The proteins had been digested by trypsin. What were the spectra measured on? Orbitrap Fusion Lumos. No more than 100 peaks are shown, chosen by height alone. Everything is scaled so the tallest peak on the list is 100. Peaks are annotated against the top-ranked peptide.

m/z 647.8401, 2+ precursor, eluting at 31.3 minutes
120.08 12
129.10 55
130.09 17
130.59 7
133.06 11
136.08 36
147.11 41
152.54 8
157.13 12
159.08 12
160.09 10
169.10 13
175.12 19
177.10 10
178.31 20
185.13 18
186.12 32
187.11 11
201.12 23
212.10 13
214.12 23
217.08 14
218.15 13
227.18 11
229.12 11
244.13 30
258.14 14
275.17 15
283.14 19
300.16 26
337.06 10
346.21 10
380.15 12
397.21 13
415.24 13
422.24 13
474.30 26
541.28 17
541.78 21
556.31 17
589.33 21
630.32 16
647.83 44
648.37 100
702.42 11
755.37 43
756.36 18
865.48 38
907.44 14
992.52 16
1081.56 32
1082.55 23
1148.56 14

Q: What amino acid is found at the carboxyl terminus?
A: It is lysine (K).

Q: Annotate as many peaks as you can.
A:
147.11	y1
218.15	y2
346.21	y3
474.30	y4
589.33	y5
702.42	y6
865.48	y7
1081.56	y9
541.28	y9++
214.12	b3
1148.56	b11
129.10	y1-H2O
130.09	y1-NH3
201.12	y2-NH3
283.14	b4-H2O
186.12	a3
244.13	GVS internal
380.15	SEY internal
136.08	imm Y
541.78	y9++ iso1
1082.55	y9 iso1

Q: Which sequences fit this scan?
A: GGVSEYLDKQAK (confidence 99%)

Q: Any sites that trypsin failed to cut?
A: 1, namely after K9.

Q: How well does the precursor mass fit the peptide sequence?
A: The calculated m/z equals 647.8355; accordingly, the error equals +7.1 ppm.

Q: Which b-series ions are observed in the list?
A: b3 and b11.

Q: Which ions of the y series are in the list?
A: y1, y2, y3, y4, y5, y6, y7 and y9.